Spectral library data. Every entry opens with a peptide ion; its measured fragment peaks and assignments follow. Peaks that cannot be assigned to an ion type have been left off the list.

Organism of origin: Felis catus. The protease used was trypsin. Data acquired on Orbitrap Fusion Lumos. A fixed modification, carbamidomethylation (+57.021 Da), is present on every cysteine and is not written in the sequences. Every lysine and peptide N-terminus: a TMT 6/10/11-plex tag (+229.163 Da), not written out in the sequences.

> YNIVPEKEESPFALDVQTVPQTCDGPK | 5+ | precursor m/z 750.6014
120.08 / 19 <imm F>
133.04 / 9 <imm C(cam)>
226.12 / 46 <int(PQ)>
230.17 / 45 <whole tag>
237.17 / 25 <y2++>
316.17 / 10 <int(PFA)>
327.17 / 26 <int(PQT)>
376.28 / 53 <y1>
393.23 / 13 <b1>
473.33 / 74 <y2>
507.28 / 53 <b2>
530.35 / 100 <y3>
544.28 / 12 <int(PFALD)>
557.28 / 24 <y8-H2O++>
566.29 / 41 <y8++>
592.36 / 19 <a3>
620.36 / 94 <b3>
645.38 / 43 <y4>
651.89 / 10 <b7++>
652.39 / 15 <b7++ M+1>
719.43 / 50 <b4>
780.94 / 19 <b9++>
781.44 / 24 <b9++ M+1>
805.41 / 25 <y5>
815.45 / 19 <b10-H2O++>
824.46 / 63 <b10++>
842.44 / 20 <int(PEKEE)>
906.46 / 33 <y6>
929.48 / 16 <y15++>
946.51 / 34 <b12++>
947.02 / 62 <b12++ M+1>
982.03 / 36 <b13++>
982.54 / 55 <b13++ M+1>
1096.09 / 29 <b15++>
1131.57 / 31 <y8>
1145.62 / 23 <b16++>
Estimated probability: 99%

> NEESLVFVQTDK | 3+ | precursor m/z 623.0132
101.07 / 2 <imm Q>
120.08 / 39 <imm F>
200.14 / 2 <int(VQ-CO)>
219.15 / 12 <int(VF-CO)>
228.13 / 5 <int(VQ)>
230.17 / 19 <whole tag>
247.14 / 4 <int(VF)>
344.21 / 3 <b1>
351.70 / 10 <y4-H2O++>
376.28 / 44 <y1>
445.26 / 2 <a2>
473.26 / 6 <b2>
491.30 / 32 <y2>
574.30 / 1 <a3>
574.34 / 4 <y3-H2O>
592.35 / 51 <y3>
602.30 / 15 <b3>
661.34 / 4 <a4>
671.32 / 22 <b4-H2O>
689.33 / 55 <b4>
702.40 / 13 <y4-H2O>
703.38 / 17 <y4-NH3>
720.41 / 33 <y4>
774.42 / 20 <a5>
784.41 / 10 <b5-H2O>
801.48 / 2 <y5-H2O>
802.41 / 100 <b5>
819.48 / 14 <y5>
873.49 / 6 <a6>
883.48 / 2 <b6-H2O>
901.48 / 88 <b6>
948.53 / 2 <y6-H2O>
966.55 / 7 <y6>
1020.56 / 4 <a7>
1048.55 / 31 <b7>
1147.62 / 3 <b8>
Estimated probability: 99%

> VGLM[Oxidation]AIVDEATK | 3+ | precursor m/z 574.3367
102.05 / 2 <imm E>
215.10 / 5 <int(VD)>
217.08 / 3 <int(DE-CO)>
230.17 / 16 <whole tag>
245.08 / 9 <int(DE)>
301.24 / 3 <a1>
329.24 / 4 <b1>
344.15 / 3 <int(VDE)>
376.28 / 32 <y1>
386.26 / 6 <b2>
387.71 / 2 <y5-H2O++>
459.31 / 2 <y2-H2O>
471.35 / 4 <a3>
477.32 / 44 <y2>
499.34 / 48 <b3>
530.35 / 7 <y3-H2O>
548.36 / 31 <y3>
582.38 / 11 <b4-CH4SO>
646.38 / 49 <b4>
653.42 / 19 <b5-CH4SO>
659.39 / 10 <y4-H2O>
677.40 / 18 <y4>
689.42 / 11 <a5>
717.42 / 100 <b5>
766.50 / 10 <b6-CH4SO>
774.42 / 10 <y5-H2O>
792.43 / 30 <y5>
802.51 / 5 <a6>
830.50 / 25 <b6>
865.57 / 3 <b7-CH4SO>
873.49 / 7 <y6-H2O>
891.50 / 21 <y6>
929.57 / 5 <b7>
980.60 / 3 <b8-CH4SO>
1044.59 / 5 <b8>
Estimated probability: 99%